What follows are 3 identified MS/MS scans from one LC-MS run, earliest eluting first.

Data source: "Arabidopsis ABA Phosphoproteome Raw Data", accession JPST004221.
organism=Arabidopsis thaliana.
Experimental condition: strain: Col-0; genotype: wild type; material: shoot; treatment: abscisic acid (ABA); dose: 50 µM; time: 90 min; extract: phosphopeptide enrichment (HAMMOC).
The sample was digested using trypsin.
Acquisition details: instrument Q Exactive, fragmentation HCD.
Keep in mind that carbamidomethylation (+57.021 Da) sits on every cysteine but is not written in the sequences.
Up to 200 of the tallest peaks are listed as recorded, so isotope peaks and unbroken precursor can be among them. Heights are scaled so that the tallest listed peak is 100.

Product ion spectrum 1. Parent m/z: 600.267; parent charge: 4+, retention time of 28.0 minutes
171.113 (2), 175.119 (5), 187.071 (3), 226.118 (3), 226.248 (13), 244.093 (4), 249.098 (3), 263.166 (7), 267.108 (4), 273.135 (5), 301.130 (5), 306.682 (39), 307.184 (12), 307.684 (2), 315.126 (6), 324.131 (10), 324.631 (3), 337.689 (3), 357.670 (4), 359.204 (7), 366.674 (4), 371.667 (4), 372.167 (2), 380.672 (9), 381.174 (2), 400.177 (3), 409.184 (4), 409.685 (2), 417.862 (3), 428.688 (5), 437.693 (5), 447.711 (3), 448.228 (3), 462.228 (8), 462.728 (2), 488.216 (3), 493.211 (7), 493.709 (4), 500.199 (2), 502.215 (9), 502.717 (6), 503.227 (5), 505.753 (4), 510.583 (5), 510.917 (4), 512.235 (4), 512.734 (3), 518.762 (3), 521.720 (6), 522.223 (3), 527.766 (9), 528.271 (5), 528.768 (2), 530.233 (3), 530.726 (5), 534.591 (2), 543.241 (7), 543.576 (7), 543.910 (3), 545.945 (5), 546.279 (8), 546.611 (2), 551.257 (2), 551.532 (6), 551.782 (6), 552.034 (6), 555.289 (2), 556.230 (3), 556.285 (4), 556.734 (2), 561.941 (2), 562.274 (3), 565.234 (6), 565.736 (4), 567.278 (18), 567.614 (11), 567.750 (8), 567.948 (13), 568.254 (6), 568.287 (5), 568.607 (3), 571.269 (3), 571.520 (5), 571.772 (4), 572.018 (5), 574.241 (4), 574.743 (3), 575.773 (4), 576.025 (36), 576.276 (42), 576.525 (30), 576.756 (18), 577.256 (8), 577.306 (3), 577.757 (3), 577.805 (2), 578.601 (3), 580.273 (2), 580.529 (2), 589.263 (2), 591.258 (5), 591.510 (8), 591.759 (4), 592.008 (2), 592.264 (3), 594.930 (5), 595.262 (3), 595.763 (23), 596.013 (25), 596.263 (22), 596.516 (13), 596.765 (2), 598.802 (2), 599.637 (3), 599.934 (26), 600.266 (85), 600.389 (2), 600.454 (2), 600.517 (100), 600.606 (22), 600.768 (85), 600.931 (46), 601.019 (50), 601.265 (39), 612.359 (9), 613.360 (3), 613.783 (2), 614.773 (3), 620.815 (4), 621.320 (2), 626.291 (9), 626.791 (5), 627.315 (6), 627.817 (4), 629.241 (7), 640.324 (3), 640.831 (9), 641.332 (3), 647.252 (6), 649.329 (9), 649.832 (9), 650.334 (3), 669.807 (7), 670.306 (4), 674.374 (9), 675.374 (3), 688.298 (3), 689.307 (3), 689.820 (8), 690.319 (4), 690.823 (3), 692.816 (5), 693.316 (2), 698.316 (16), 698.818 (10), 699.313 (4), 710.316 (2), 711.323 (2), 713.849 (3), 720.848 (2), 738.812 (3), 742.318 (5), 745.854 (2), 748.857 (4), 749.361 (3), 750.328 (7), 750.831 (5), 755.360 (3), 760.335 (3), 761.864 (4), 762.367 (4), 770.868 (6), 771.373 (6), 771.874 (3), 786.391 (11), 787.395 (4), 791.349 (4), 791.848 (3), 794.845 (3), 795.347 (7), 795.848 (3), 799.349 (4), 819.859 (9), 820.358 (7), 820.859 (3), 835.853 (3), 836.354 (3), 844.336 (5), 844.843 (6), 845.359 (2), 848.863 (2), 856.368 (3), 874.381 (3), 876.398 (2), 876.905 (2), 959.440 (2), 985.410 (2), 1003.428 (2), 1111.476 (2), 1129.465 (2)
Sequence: EHNHELGGEGSVEETT(ph)PRPSR, highly likely; or EHNHELGGEGSVEET(ph)TPRPSR, less likely
Localization is not certain.
Mods: phosphorylation on T16
Chemical formula: C94H149N32O40P
Calculated mass: 2397.0346 Da
Labelled peaks for the leading candidate: 171.113 (internal LG) | 175.119 (y1) | 187.071 (internal GE) | 244.093 (internal GGE) | 249.098 (b2-H2O) | 267.108 (b2) | 306.682 (y5^2) | 307.184 (y5^2 iso1) | 307.684 (y5^2 iso2) | 315.126 (b5-H2O^2) | 324.131 (b5^2) | 324.631 (b5^2 iso1) | 359.204 (y3) | 371.667 (b6-H2O^2) | 372.167 (b6-H2O^2 iso1) | 380.672 (b6^2) | 381.174 (b6^2 iso1) | 400.177 (b7-H2O^2) | 409.184 (b7^2) | 409.685 (b7^2 iso1) | 417.862 (y10^3) | 428.688 (b8-H2O^2) | 437.693 (b8^2) | 447.711 (y7^2) | 493.211 (b9-H2O^2) | 493.709 (b9-H2O^2 iso1) | 500.199 (b4-H2O) | 502.215 (b9^2) | 502.717 (b9^2 iso1) | 503.227 (y8-H2O^2) | 512.235 (y8^2) | 512.734 (y8^2 iso1) | 521.720 (b10-H2O^2) | 522.223 (b10-H2O^2 iso1) | 527.766 (y9-H3PO4^2) | 528.271 (y9-H3PO4^2 iso1) | 528.768 (y9-H3PO4^2 iso2) | 530.726 (b10^2) | 565.234 (b11-H2O^2) | 565.736 (b11-H2O^2 iso1) | 567.750 (y9-H2O^2) | 568.254 (y9-H2O^2 iso1) | 574.241 (b11^2) | 574.743 (b11^2 iso1) | 575.773 (prec-H3PO4^4) | 576.756 (y9^2) | 577.256 (y9^2 iso1) | 577.306 (y10-H3PO4^2) | 577.757 (y9^2 iso2) | 577.805 (y10-H3PO4^2 iso1) | 595.763 (prec-H2O^4) | 596.013 (prec-NH3^4) | 596.263 (prec-NH3^4 iso1) | 596.516 (prec-NH3^4 iso2) | 596.765 (prec-NH3^4 iso3) | 600.266 (prec^4) | 600.517 (prec^4 iso1) | 600.768 (prec^4 iso2) | 601.019 (prec^4 iso3) | 612.359 (y5) | 613.360 (y5 iso1) | 614.773 (b12-H2O^2) | 620.815 (y11-H3PO4^2) | 621.320 (y11-H3PO4^2 iso1) | 626.291 (y10^2) | 626.791 (y10^2 iso1) | 629.241 (b5-H2O) | 647.252 (b5) | 649.329 (y12-H3PO4^2) | 649.832 (y12-H3PO4^2 iso1) | 650.334 (y12-H3PO4^2 iso2) | 669.807 (y11^2) | 670.306 (y11^2 iso1) | 688.298 (b13^2) | 698.316 (y12^2) | 698.818 (y12^2 iso1) | 699.313 (y12^2 iso2) | 711.323 (y19^3) | 713.849 (y13-H3PO4^2) | 760.335 (b6) | 770.868 (y15-H3PO4^2) | 771.373 (y15-H3PO4^2 iso1) | 771.874 (y15-H3PO4^2 iso2) | 791.349 (y14^2) | 791.848 (y14^2 iso1) | 799.349 (b7-H2O) | 819.859 (y15^2) | 820.358 (y15^2 iso1) | 820.859 (y15^2 iso2) | 856.368 (b8-H2O) | 874.381 (b8) | 876.398 (y16^2) | 876.905 (y16^2 iso1) | 985.410 (b9-H2O) | 1003.428 (b9) | 1129.465 (b11-H2O)

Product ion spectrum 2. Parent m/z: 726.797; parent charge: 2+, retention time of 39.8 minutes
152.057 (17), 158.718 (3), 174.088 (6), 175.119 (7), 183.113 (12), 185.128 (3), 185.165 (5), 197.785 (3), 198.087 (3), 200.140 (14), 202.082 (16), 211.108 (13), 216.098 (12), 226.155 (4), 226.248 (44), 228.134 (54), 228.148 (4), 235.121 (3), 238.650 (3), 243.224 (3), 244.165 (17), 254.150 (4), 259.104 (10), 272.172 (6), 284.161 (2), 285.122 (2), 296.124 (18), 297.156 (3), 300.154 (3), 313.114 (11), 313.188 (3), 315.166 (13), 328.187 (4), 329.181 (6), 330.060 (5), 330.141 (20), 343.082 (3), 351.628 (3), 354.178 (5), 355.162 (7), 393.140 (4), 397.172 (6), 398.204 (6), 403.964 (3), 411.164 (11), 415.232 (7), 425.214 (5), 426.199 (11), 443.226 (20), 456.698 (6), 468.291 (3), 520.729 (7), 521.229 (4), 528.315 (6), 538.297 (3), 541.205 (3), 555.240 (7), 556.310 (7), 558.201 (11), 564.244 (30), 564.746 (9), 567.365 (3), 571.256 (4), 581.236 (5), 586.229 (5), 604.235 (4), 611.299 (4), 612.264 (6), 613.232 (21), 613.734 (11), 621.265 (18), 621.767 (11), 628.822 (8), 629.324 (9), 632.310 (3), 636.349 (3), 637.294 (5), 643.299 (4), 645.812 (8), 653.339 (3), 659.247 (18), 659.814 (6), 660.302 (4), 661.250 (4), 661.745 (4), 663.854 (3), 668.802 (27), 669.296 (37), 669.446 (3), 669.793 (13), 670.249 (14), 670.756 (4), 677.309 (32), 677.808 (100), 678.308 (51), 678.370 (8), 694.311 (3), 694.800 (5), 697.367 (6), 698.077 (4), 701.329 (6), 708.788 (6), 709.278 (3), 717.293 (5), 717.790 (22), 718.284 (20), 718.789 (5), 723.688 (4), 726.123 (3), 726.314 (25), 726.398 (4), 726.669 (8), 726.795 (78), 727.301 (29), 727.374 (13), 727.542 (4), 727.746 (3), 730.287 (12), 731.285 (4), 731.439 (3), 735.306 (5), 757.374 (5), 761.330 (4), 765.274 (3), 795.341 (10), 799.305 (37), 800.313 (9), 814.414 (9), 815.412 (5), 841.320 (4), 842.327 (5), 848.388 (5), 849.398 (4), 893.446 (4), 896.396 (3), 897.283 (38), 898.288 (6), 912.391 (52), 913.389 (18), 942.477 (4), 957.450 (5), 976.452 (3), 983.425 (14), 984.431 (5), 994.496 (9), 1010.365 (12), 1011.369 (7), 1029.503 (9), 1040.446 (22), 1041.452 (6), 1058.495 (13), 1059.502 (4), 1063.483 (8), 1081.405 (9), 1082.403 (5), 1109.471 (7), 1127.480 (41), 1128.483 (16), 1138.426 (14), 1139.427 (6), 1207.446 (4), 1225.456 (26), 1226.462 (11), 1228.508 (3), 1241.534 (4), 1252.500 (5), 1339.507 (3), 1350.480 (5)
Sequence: INSGALS(ph)ATM(ox)S(ph)PK, highly likely; or INSGALSAT(ph)M(ox)S(ph)PK, less likely
Localization is not certain.
Mods: phosphorylation on S7, oxidation on M10 and phosphorylation on S11
Chemical formula: C53H95N15O26P2S
Calculated mass: 1451.5769 Da
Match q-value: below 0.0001
Protein: BTB/POZ domain-containing protein At5g48800 (At5g48800, Q9FKB6)
Residues: 510-522
Labelled peaks for the leading candidate: 174.088 (internal NS-CO) | 185.128 (internal AL) | 198.087 (internal SGA-H2O) | 200.140 (a2) | 202.082 (internal NS) | 211.108 (b2-NH3) | 216.098 (internal SGA) | 226.155 (y2-H2O) | 228.134 (b2) | 244.165 (y2) | 259.104 (internal NSG) | 297.156 (b3-H2O) | 313.188 (y3-H3PO4) | 315.166 (b3) | 329.181 (internal SGAL) | 330.141 (internal NSGA) | 354.178 (b4-H2O) | 355.162 (b4-NH3) | 411.164 (y3) | 415.232 (a5) | 425.214 (b5-H2O) | 426.199 (b5-NH3) | 443.226 (b5) | 456.698 (y8-H3PO4^2) | 520.729 (y10-H3PO4^2) | 521.229 (y10-H3PO4^2 iso1) | 528.315 (a6) | 538.297 (b6-H2O) | 541.205 (y9^2) | 556.310 (b6) | 558.201 (y4) | 564.244 (y11-H3PO4^2) | 564.746 (y11-H3PO4^2 iso1) | 581.236 (y11-CH4SO^2) | 613.232 (y11^2) | 613.734 (y11^2 iso1) | 621.265 (y12-H3PO4^2) | 621.767 (y12-H3PO4^2 iso1) | 632.310 (y6-H3PO4) | 659.247 (y5) | 661.250 (y12-H2O^2) | 670.249 (y12^2) | 670.756 (y12^2 iso1) | 677.808 (prec-H3PO4^2) | 678.308 (prec-H3PO4^2 iso1) | 694.800 (prec-CH4SO^2) | 717.790 (prec-H2O^2) | 726.795 (prec^2) | 727.301 (prec^2 iso1) | 730.287 (y6) | 731.285 (y6 iso1) | 799.305 (y7-H3PO4) | 800.313 (y7-H3PO4 iso1) | 897.283 (y7) | 898.288 (y7 iso1) | 912.391 (y8-H3PO4) | 913.389 (y8-H3PO4 iso1) | 983.425 (y9-H3PO4) | 984.431 (y9-H3PO4 iso1) | 1010.365 (y8) | 1011.369 (y8 iso1) | 1040.446 (y10-H3PO4) | 1041.452 (y10-H3PO4 iso1) | 1081.405 (y9) | 1082.403 (y9 iso1) | 1127.480 (y11-H3PO4) | 1128.483 (y11-H3PO4 iso1) | 1138.426 (y10) | 1139.427 (y10 iso1) | 1207.446 (y11-H2O) | 1225.456 (y11) | 1226.462 (y11 iso1) | 1241.534 (y12-H3PO4) | 1339.507 (y12)

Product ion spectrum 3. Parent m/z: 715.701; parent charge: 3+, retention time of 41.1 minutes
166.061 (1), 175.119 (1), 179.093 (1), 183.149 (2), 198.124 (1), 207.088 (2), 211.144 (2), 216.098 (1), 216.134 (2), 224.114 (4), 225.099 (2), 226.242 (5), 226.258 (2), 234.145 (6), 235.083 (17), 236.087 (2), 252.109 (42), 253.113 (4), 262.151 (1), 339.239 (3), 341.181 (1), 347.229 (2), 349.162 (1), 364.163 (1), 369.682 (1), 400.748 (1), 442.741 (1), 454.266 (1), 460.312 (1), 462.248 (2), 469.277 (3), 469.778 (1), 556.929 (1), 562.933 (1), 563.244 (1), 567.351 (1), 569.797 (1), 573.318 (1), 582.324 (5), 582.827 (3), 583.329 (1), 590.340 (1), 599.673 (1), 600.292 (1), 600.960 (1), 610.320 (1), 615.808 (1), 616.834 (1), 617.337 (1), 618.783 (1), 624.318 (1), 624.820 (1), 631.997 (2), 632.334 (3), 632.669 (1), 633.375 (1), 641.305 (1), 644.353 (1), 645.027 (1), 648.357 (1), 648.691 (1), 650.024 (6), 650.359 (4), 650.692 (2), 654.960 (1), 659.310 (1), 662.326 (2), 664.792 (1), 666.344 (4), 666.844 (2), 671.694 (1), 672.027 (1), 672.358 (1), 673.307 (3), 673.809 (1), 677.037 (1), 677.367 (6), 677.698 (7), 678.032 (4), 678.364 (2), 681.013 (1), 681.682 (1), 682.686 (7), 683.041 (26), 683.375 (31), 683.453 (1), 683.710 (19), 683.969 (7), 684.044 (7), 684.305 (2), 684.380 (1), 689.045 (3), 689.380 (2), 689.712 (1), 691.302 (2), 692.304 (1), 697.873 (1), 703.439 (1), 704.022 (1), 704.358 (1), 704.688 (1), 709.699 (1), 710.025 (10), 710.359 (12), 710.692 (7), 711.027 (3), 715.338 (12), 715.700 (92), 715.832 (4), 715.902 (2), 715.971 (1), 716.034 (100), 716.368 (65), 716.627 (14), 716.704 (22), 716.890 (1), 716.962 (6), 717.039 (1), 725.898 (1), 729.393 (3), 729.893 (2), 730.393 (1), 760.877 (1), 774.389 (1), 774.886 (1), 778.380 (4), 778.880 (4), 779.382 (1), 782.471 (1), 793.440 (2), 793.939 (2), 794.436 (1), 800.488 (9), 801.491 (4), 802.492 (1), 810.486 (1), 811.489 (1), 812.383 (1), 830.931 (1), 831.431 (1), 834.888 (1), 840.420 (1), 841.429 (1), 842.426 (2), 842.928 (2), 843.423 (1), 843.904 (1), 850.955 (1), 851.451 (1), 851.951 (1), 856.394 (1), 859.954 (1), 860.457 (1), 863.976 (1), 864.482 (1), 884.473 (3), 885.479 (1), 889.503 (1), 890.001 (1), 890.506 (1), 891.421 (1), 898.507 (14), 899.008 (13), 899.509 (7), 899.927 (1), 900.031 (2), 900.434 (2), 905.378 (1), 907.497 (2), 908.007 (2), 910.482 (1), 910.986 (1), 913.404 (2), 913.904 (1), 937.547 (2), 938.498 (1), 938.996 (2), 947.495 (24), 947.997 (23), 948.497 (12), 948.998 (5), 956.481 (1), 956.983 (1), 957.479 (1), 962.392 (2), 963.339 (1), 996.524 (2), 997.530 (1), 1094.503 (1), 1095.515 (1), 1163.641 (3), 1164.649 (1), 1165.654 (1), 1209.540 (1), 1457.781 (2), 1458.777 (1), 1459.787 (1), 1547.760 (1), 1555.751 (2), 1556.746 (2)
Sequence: NHPIKPQS(ph)PEHPGSVILSK, almost certain
Mods: phosphorylation on S8
Chemical formula: C92H150N27O30P
Calculated mass: 2144.0780 Da
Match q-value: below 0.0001
Labelled peaks: 183.149 (internal PI-CO) | 211.144 (internal PI) | 216.134 (y2-H2O) | 224.114 (a2) | 234.145 (y2) | 235.083 (b2-NH3) | 236.087 (b2-NH3 iso1) | 252.109 (b2) | 253.113 (b2 iso1) | 339.239 (internal PIK) | 341.181 (internal PGSV) | 347.229 (y3) | 349.162 (b3) | 364.163 (internal PEH) | 400.748 (y8^2) | 442.741 (b8-H3PO4^2) | 454.266 (internal PGSVI) | 460.312 (y4) | 462.248 (b4) | 469.277 (y9^2) | 469.778 (y9^2 iso1) | 567.351 (internal PGSVIL) | 573.318 (b5-NH3) | 582.324 (y11^2) | 582.827 (y11^2 iso1) | 583.329 (y11^2 iso2) | 590.340 (b5) | 616.834 (y12-H3PO4^2) | 617.337 (y12-H3PO4^2 iso1) | 624.318 (b11-H3PO4^2) | 624.820 (b11-H3PO4^2 iso1) | 631.997 (y17^3) | 632.334 (y17^3 iso1) | 632.669 (y17^3 iso2) | 664.792 (b11-NH3^2) | 673.307 (b11^2) | 673.809 (b11^2 iso1) | 683.041 (prec-H3PO4^3) | 683.375 (prec-H3PO4^3 iso1) | 683.710 (prec-H3PO4^3 iso2) | 684.044 (prec-H3PO4^3 iso3) | 703.439 (y7) | 709.699 (prec-H2O^3) | 710.025 (prec-NH3^3) | 710.359 (prec-NH3^3 iso1) | 710.692 (prec-NH3^3 iso2) | 711.027 (prec-NH3^3 iso3) | 715.700 (prec^3) | 729.393 (y14-H3PO4^2) | 729.893 (y14-H3PO4^2 iso1) | 730.393 (y14-H3PO4^2 iso2) | 778.380 (y14^2) | 778.880 (y14^2 iso1) | 779.382 (y14^2 iso2) | 782.471 (y8-H2O) | 793.440 (y15-H3PO4^2) | 793.939 (y15-H3PO4^2 iso1) | 794.436 (y15-H3PO4^2 iso2) | 800.488 (y8) | 801.491 (y8 iso1) | 802.492 (y8 iso2) | 834.888 (b15-NH3^2) | 842.426 (y15^2) | 842.928 (y15^2 iso1) | 843.423 (y15^2 iso2) | 850.955 (b16-H3PO4^2) | 851.451 (b16-H3PO4^2 iso1) | 851.951 (b16-H3PO4^2 iso2) | 884.473 (b8-H3PO4) | 885.479 (b8-H3PO4 iso1) | 891.421 (b16-NH3^2) | 898.507 (y17-H3PO4^2) | 899.008 (y17-H3PO4^2 iso1) | 899.509 (y17-H3PO4^2 iso2) | 899.927 (b16^2) | 900.434 (b16^2 iso1) | 907.497 (b17-H3PO4^2) | 937.547 (y9) | 938.498 (y17-H2O^2) | 938.996 (y17-H2O^2 iso1) | 947.495 (y17^2) | 947.997 (y17^2 iso1) | 948.497 (y17^2 iso2) | 948.998 (y17^2 iso3) | 956.481 (b17^2) | 956.983 (b17^2 iso1) | 957.479 (b17^2 iso2) | 1163.641 (y11) | 1164.649 (y11 iso1) | 1165.654 (y11 iso2) | 1457.781 (y14-H3PO4) | 1458.777 (y14-H3PO4 iso1) | 1459.787 (y14-H3PO4 iso2) | 1555.751 (y14) | 1556.746 (y14 iso1)